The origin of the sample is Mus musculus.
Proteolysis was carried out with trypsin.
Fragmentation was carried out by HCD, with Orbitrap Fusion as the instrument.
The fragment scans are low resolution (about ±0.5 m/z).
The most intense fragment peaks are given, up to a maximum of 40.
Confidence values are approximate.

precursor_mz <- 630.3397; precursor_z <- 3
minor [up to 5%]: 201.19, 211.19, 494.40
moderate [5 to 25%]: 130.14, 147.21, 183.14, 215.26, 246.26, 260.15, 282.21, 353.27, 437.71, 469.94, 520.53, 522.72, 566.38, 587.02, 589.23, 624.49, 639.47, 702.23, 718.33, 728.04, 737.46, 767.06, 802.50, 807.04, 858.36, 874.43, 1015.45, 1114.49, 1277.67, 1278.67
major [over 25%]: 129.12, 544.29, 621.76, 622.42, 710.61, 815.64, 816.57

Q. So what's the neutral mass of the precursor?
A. First m/z − 1.00728, then × 3: 1887.997 Da.

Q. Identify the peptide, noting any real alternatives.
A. MKPLAAPANHGVLGQQEK
Confidence: 0.99
Could also be: nothing close

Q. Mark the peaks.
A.
129.12: y1-H2O
147.21: y1
260.15: b2
544.29: y16 3+
587.02: y17 3+
589.23: y5
624.49: precursor-H2O 3+
639.47: y12 2+
702.23: y6
710.61: y14 2+
767.06: y15 2+
815.64: y16 2+
858.36: y8
1277.67: y12
1278.67: y12 isotope

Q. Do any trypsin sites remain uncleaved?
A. It has none.

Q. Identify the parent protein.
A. Rap guanine nucleotide exchange factor 2 (Rapgef2, Q8CHG7), residues 1 to 18.

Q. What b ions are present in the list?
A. b2.